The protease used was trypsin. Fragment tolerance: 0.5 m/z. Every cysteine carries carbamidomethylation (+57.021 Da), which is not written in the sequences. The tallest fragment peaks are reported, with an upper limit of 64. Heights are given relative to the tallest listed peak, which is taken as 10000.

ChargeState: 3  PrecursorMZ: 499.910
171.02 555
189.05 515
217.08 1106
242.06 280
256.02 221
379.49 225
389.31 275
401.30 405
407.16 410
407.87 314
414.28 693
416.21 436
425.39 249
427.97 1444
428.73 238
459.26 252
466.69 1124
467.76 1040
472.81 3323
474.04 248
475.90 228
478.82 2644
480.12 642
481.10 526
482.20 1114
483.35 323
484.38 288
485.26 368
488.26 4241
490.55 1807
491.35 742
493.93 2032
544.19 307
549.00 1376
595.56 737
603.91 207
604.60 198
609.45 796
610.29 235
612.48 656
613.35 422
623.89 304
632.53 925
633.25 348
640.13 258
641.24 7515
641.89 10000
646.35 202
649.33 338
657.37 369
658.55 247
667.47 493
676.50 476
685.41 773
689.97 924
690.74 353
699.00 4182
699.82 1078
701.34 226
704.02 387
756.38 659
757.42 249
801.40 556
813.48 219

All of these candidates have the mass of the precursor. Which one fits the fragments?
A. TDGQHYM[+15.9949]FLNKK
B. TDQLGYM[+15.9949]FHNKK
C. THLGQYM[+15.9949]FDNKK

A

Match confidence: very strong, 99%
Peak identities: 641.24 -> y10++, 699.00 -> y11++, 493.93 -> precursor-H2O+++, 427.97 -> y10+++, 549.00 -> y8++, 217.08 -> b2, 689.97 -> y11-H2O++, 189.05 -> a2, 649.33 -> y5, 389.31 -> y3